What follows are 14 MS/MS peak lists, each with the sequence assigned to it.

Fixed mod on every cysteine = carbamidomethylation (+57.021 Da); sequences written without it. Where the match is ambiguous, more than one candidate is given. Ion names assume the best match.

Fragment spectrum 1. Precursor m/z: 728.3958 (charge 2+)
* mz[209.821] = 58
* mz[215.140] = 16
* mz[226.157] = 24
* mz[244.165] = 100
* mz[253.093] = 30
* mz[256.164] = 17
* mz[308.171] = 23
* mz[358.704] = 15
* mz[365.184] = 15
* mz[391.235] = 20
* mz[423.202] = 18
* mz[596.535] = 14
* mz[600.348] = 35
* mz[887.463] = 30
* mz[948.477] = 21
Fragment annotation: 215.140 = internal-IT, 226.157 = y2-H2O, 244.165 = y2, 253.093 = internal-HD, 308.171 = b3, 391.235 = y3, 423.202 = b4, 948.477 = b9-H2O
Proposed peptide: GIHDLSEITVFPK, 0.90
PTMs: none
Cleavages seen: 4 of 12
Order not fixed by the main ion series: G1-H3, L5-V10, P12-K13

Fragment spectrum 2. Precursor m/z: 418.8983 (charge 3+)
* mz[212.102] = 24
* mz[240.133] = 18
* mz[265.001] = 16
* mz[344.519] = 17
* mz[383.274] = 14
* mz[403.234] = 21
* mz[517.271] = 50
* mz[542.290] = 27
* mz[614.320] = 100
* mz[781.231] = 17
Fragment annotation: 212.102 = internal-PN, 403.234 = y3, 517.271 = y4, 542.290 = b5, 614.320 = y5
Proposed peptide: GIKENVPNIDR, 0.90
PTMs: none
Cleavages seen: 4 of 10
Order not fixed by the main ion series: G1-N5, I9-R11

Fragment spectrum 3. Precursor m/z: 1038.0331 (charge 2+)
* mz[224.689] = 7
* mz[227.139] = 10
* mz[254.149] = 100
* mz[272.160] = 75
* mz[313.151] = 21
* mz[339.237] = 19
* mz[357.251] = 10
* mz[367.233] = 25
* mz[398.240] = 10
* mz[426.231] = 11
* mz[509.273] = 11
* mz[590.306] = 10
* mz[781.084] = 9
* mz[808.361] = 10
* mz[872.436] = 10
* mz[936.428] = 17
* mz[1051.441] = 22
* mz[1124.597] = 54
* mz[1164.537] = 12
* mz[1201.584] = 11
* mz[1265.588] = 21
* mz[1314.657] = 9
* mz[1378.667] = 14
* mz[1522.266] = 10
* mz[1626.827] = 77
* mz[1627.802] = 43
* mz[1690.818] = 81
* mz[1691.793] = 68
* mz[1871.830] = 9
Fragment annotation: 254.149 = b3-H2O, 272.160 = b3, 313.151 = internal-PSGA, 367.233 = b4-H2O, 426.231 = internal-PSGAL, 590.306 = y6, 808.361 = y8, 872.436 = y9-CH4SO, 936.428 = y9, 1051.441 = y10, 1164.537 = y11, 1201.584 = y12-CH4SO, 1265.588 = y12, 1378.667 = y13, 1690.818 = y17
Proposed peptide: VATIPSGALTLDQAM[Oxidation]GGGFPR, 0.90
PTMs: oxidation on M15
Cleavages seen: 9 of 20
Order not fixed by the main ion series: V1-T3, P5-A8, A14-M15, G16-R21

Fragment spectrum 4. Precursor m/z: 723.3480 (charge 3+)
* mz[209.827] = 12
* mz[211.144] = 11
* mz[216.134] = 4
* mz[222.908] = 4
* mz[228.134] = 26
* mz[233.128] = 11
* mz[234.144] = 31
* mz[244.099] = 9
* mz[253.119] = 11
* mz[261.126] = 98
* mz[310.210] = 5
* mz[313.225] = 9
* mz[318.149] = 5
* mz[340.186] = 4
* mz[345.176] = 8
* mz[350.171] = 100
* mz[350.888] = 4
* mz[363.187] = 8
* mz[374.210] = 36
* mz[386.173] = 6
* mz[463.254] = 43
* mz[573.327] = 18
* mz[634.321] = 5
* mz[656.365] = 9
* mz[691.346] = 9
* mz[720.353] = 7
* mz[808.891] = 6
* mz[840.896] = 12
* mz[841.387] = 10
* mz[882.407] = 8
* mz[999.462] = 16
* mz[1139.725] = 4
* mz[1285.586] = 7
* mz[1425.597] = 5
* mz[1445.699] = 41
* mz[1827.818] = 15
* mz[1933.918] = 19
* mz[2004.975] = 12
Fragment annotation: 216.134 = y2-H2O, 228.134 = b3, 234.144 = y2, 318.149 = internal-GLM[Oxidation], 340.186 = internal-PIE, 345.176 = y3-H2O, 363.187 = y3, 573.327 = y5, 720.353 = y6, 808.891 = y14-CH4SO^2+, 840.896 = y14^2+, 999.462 = y17^2+, 1827.818 = y15, 1933.918 = y17-CH4SO, 2004.975 = y18-CH4SO
Proposed peptide: VAGLM[Oxidation]NAFRVEEDM[Oxidation]PIESK, 0.90
PTMs: oxidation on M5 and oxidation on M14
Cleavages seen: 8 of 18
Order not fixed by the main ion series: V1-A2, N6-D13, P15-I16, S18-K19

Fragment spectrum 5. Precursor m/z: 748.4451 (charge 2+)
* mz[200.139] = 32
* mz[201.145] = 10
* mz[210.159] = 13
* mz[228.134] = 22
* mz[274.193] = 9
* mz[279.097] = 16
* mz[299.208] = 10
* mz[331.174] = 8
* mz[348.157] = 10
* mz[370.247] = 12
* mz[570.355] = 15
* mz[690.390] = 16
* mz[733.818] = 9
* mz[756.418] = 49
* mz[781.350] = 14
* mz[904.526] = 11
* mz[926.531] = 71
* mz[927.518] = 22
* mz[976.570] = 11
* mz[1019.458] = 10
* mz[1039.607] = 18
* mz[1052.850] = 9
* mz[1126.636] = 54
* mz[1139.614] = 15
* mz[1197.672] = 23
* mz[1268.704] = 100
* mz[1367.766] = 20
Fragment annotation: 210.159 = b2-H2O, 299.208 = b3, 370.247 = b4, 570.355 = b6, 756.418 = y6, 926.531 = y8, 1039.607 = y9, 1126.636 = y10, 1197.672 = y11, 1268.704 = y12, 1367.766 = y13
Proposed peptide: KVAASIGLPEEIIR, 0.99
PTMs: none
Cleavages seen: 7 of 13
Order not fixed by the main ion series: G7-L8, P9-R14

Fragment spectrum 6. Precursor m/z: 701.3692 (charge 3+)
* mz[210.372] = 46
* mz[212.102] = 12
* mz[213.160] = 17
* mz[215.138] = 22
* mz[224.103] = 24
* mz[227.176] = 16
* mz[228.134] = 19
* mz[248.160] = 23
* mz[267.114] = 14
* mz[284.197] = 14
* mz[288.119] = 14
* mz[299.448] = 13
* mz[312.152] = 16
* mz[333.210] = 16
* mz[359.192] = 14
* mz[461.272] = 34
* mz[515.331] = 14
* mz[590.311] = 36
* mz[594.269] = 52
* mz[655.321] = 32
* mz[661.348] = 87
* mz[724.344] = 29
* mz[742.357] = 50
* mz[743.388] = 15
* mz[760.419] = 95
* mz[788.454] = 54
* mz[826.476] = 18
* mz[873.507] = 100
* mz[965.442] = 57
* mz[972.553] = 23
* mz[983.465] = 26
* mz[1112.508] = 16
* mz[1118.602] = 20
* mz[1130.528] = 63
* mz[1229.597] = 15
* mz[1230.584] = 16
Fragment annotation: 213.160 = internal-VL, 284.197 = internal-LVA, 333.210 = y3, 461.272 = y5, 590.311 = y6, 655.321 = b6, 661.348 = y7, 724.344 = b7-H2O, 742.357 = b7, 743.388 = y8-NH3, 760.419 = y8, 873.507 = y9, 965.442 = b10-H2O, 983.465 = b10, 1112.508 = b11-H2O, 1130.528 = b11, 1229.597 = b12
Proposed peptide: M[Oxidation]VSHALSPGSFVLVAEGASVK, 0.98
PTMs: oxidation on M1
Cleavages seen: 10 of 20
Order not fixed by the main ion series: M1-L6, P8-S10, G17-A18, S19-K21

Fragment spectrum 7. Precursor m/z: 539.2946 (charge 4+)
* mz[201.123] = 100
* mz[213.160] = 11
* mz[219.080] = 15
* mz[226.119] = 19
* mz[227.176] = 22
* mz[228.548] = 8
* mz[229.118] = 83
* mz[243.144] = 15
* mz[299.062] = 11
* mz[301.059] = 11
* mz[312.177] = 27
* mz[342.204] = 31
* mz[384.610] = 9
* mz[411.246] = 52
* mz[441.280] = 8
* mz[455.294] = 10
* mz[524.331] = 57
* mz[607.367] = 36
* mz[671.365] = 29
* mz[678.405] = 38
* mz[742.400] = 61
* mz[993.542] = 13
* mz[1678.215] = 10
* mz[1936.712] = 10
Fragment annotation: 201.123 = a2, 213.160 = internal-LV, 219.080 = internal-AM[Oxidation], 227.176 = internal-IL, 229.118 = b2, 243.144 = internal-NK, 312.177 = y2, 342.204 = b3, 411.246 = y3, 455.294 = internal-LVNK, 524.331 = y4, 607.367 = y5-CH4SO, 671.365 = y5, 678.405 = y6-CH4SO, 742.400 = y6, 993.542 = y9-CH4SO
Proposed peptide: LDILVNKDSVDSLAM[Oxidation]IVHR, 0.90
PTMs: oxidation on M15
Cleavages seen: 7 of 18
Order not fixed by the main ion series: L1-D2, L4-L13, H18-R19

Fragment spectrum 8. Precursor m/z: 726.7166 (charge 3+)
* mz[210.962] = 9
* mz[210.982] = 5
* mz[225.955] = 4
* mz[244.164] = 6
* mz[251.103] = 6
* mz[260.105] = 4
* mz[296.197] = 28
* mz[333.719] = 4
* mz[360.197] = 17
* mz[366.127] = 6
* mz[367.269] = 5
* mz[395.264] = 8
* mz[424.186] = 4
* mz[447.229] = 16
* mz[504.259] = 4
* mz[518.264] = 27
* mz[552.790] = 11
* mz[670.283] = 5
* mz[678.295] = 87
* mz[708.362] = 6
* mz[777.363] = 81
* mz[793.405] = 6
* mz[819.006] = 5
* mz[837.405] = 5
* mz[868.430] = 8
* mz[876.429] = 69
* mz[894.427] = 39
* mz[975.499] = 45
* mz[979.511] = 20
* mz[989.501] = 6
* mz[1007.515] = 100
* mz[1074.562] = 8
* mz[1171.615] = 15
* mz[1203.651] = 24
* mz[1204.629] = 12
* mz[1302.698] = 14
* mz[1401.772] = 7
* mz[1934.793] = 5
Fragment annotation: 260.105 = internal-VC, 296.197 = internal-PVV, 360.197 = y4, 395.264 = internal-PVVV, 447.229 = y5, 504.259 = b10^2+, 518.264 = y6, 552.790 = b11^2+, 678.295 = y7, 708.362 = b7, 777.363 = y8, 837.405 = b8, 876.429 = y9, 894.427 = b9, 975.499 = y10, 979.511 = a10, 989.501 = b10-H2O, 1007.515 = b10, 1074.562 = y11, 1171.615 = y12, 1302.698 = b13, 1401.772 = b14
Proposed peptide: LVEHGTAEGLPVVVVCASGGAR, 0.99
PTMs: only the fixed ones
Cleavages seen: 12 of 21
Order not fixed by the main ion series: L1-A7, G19-R22

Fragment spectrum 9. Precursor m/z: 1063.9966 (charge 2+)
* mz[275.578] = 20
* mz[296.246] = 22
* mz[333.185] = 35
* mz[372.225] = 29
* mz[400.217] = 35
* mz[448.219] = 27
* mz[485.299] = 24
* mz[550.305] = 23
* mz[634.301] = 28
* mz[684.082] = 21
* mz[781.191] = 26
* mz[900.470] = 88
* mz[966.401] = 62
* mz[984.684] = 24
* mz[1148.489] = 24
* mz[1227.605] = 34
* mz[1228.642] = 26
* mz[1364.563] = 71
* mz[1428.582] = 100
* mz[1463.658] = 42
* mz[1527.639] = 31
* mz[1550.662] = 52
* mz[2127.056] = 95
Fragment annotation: 333.185 = y3, 372.225 = a5, 400.217 = b5, 448.219 = y4, 634.301 = y5, 966.401 = y8, 1428.582 = y12, 1463.658 = y13-CH4SO, 1527.639 = y13
Proposed peptide: IAASGLSVSEM[Oxidation]VCTAWDSAR, 0.90
PTMs: oxidation on M11
Cleavages seen: 7 of 19
Order not fixed by the main ion series: I1-G5, L6-S7, S9-V12, C13-A15, S18-R20

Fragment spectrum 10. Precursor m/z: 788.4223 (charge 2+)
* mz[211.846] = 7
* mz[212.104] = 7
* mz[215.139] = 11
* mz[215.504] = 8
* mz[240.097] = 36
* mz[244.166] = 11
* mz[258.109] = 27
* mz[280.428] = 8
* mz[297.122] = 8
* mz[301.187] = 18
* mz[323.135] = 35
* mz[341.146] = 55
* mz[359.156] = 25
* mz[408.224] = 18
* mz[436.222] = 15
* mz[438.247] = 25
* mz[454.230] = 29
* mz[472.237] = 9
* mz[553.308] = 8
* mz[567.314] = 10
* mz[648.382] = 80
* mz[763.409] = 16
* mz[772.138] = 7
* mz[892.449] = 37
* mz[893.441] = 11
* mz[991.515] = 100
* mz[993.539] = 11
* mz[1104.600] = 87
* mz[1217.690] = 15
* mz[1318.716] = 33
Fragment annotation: 215.139 = internal-TI, 240.097 = b2-H2O, 244.166 = y2, 258.109 = b2, 301.187 = y3, 341.146 = b3-H2O, 359.156 = b3, 438.247 = y4, 454.230 = b4-H2O, 472.237 = b4, 567.314 = b5-H2O, 648.382 = y6, 763.409 = y7, 892.449 = y8, 991.515 = y9, 1104.600 = y10, 1217.690 = y11, 1318.716 = y12
Proposed peptide: EQTIIVEDPIHGPK, 0.99
PTMs: none
Cleavages seen: 10 of 13
Order not fixed by the main ion series: E1-Q2, P9-I10, P13-K14

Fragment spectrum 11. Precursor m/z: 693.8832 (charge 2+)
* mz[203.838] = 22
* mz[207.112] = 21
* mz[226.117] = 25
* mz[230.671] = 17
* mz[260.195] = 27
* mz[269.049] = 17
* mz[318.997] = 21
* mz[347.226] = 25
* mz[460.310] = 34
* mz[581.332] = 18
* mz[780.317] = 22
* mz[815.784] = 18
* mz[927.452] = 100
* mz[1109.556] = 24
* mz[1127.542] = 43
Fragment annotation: 260.195 = y2, 347.226 = y3, 460.310 = y4, 927.452 = b9, 1109.556 = b11-H2O
Proposed peptide: VGDRLDVGDISLK, 0.90
PTMs: none
Cleavages seen: 3 of 12
Order not fixed by the main ion series: V1-D9, L12-K13

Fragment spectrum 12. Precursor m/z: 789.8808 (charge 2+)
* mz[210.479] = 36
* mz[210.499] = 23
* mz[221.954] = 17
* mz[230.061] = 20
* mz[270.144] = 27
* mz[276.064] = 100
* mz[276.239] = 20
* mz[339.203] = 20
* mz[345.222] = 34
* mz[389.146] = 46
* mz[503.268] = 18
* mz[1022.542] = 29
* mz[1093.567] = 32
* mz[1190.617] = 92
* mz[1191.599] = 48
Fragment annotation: 276.064 = b2, 339.203 = internal-LPAG, 345.222 = y3, 389.146 = b3, 1022.542 = y10, 1093.567 = y11, 1190.617 = y12
Proposed peptide: CDLPAGSLFGTDGIR, 0.90
PTMs: only the fixed ones
Cleavages seen: 5 of 14
Order not fixed by the main ion series: C1-D2, G6-D12, G13-R15

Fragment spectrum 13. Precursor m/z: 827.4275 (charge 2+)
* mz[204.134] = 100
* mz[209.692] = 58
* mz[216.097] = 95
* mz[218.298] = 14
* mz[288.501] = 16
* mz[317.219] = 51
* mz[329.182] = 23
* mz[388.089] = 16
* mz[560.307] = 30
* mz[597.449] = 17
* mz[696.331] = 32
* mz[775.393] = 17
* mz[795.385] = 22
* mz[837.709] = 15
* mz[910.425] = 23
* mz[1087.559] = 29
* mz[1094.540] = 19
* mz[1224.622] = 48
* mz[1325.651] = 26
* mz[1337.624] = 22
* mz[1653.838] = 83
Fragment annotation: 204.134 = y2, 216.097 = b2, 317.219 = y3, 329.182 = b3, 560.307 = y6, 696.331 = b6, 775.393 = y15-NH3^2+, 795.385 = b7, 910.425 = b8, 1087.559 = y11, 1094.540 = b10, 1224.622 = y12, 1325.651 = y13, 1337.624 = b13, 1653.838 = precursor
Proposed peptide: SQLTHEVDALGGEIGK, 0.99
PTMs: none
Cleavages seen: 10 of 15
Order not fixed by the main ion series: S1-Q2, A9-L10, G11-E13, G15-K16

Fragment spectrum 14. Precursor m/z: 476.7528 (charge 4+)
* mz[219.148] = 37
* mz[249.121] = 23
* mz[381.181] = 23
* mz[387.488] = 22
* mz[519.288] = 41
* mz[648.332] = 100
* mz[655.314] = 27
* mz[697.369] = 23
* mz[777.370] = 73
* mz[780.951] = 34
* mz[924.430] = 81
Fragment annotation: 519.288 = y4, 648.332 = y5, 697.369 = b6, 777.370 = y6, 924.430 = y7
Proposed peptide: LIGHEFIAVFEEESKR, 0.90
PTMs: none
Cleavages seen: 5 of 15
Order not fixed by the main ion series: L1-F6, I7-V9, E13-R16

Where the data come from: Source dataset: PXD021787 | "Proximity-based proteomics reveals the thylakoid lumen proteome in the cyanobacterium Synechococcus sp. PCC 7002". The study covers Synechococcus sp. and Picosynechococcus sp. PCC 7002. Cleaved with trypsin. Tandem mass spectra were obtained on Q Exactive HF-X. Fragment peaks have been charge-reduced to 1+ wherever their charge could be determined.